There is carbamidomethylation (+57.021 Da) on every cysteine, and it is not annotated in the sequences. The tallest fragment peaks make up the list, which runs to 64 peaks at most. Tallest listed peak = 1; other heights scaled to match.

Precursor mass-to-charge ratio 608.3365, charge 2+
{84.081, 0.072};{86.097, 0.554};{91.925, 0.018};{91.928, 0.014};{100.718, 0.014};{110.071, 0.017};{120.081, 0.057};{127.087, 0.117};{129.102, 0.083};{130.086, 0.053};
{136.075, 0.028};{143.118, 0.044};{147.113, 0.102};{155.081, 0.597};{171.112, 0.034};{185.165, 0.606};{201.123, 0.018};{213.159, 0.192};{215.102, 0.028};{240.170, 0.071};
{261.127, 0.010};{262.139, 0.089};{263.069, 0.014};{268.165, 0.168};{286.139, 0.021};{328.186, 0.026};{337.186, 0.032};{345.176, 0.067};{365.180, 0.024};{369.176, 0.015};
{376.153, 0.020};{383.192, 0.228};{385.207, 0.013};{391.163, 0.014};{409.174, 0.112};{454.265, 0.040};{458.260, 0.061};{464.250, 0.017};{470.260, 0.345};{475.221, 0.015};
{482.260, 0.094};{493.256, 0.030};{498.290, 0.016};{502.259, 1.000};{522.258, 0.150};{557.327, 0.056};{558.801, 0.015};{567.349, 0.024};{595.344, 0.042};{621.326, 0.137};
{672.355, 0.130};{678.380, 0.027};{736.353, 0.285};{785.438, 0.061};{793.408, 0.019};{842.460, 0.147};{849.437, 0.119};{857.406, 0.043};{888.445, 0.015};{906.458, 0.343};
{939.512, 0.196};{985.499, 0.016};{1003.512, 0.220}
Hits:
1. VLPGIDVLM[+15.9949]DK | near certain, 99%
Mods: oxidation on M9 | Matched intensity: 93% | Cleavages seen: 10 of 10 | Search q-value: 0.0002 | Protein: Phosphoglycerate kinase (pgk, A3DBQ0) | Location: 387-397 | Taxon: Acetivibrio thermocellus | Precursor neutral mass: 1214.658 Da | Order not shown by the fragments: none
Marked peaks: 147.113 y1, 262.139 y2, 409.174 y3, 522.258 y4, 621.326 y5, 736.353 y6, 849.437 y7, 906.458 y8, 1003.512 y9, 502.259 y9²⁺, 558.801 y10²⁺, 213.159 b2, 595.344 b6, 129.102 y1-H2O, 130.086 y1-NH3, 345.176 y3-CH4SO, 391.163 y3-H2O, 458.260 y4-CH4SO, 557.327 y5-CH4SO, 672.355 y6-CH4SO, 785.438 y7-CH4SO, 842.460 y8-CH4SO, 888.445 y8-H2O, 939.512 y9-CH4SO, 985.499 y9-H2O, 470.260 y9-CH4SO²⁺, 493.256 y9-H2O²⁺, 185.165 a2, 567.349 a6, 127.087 int PG-CO, 143.118 int GI-CO, 155.081 int PG, 171.112 int GI, 215.102 int DV, 261.127 int LM[+15.9949], 263.069 int M[+15.9949]D, 268.165 int LPG, 286.139 int GID, 328.186 int IDV, 376.153 int LM[+15.9949]D, 383.192 int PGID, 385.207 int GIDV, 475.221 int DVLM[+15.9949], 482.260 int PGIDV, 84.081 Imm-K-NH3, 86.097 Imm-L/I

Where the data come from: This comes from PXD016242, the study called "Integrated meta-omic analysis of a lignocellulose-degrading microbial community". Experimental condition: organism: SEM1b microbial consortium (Ruminiclostridium thermocellum, Coprothermobacter proteolyticus, Methanothermobacter thermautotrophicus and others); material: cells from culture; medium: spruce cellulose medium; time: 18 h. Enzyme: trypsin. Recorded with HCD fragmentation (instrument: Q Exactive).